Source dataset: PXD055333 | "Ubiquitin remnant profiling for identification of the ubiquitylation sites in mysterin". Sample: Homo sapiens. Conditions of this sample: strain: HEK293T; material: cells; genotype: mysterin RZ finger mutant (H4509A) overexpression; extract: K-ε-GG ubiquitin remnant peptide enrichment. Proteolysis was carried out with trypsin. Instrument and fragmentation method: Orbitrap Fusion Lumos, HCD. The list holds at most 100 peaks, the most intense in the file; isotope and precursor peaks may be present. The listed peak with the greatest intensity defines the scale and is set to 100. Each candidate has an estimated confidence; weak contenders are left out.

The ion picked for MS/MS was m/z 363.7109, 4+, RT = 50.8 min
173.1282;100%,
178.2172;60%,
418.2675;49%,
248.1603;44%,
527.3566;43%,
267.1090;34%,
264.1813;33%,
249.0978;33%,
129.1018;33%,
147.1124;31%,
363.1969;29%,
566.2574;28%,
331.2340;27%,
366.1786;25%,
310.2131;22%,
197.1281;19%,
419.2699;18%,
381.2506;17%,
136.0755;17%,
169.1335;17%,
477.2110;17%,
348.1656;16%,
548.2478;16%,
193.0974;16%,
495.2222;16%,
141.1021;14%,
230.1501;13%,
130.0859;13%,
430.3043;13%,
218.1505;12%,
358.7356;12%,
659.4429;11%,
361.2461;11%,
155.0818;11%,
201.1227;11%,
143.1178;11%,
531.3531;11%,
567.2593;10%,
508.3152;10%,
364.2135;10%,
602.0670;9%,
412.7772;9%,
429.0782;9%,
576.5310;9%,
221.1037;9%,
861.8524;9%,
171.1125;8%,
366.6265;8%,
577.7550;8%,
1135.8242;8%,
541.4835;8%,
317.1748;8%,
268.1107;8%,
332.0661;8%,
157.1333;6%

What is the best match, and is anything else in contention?
#1 EHVEAIK(gg)IGLTK | 0.99

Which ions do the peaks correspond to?
y1-18: 129.1018
y1-17: 130.0859
y1: 147.1124
y4-17^2+: 201.1227
y2-18: 230.1501
y2: 248.1603
b2-18: 249.0978
b2: 267.1090
b2 iso1: 268.1107
b3-18: 348.1656
y3: 361.2461
b3: 366.1786
y4: 418.2675
y4 iso1: 419.2699
b4-18: 477.2110
b4: 495.2222
y5: 531.3531
b5-18: 548.2478
b5: 566.2574
b5 iso1: 567.2593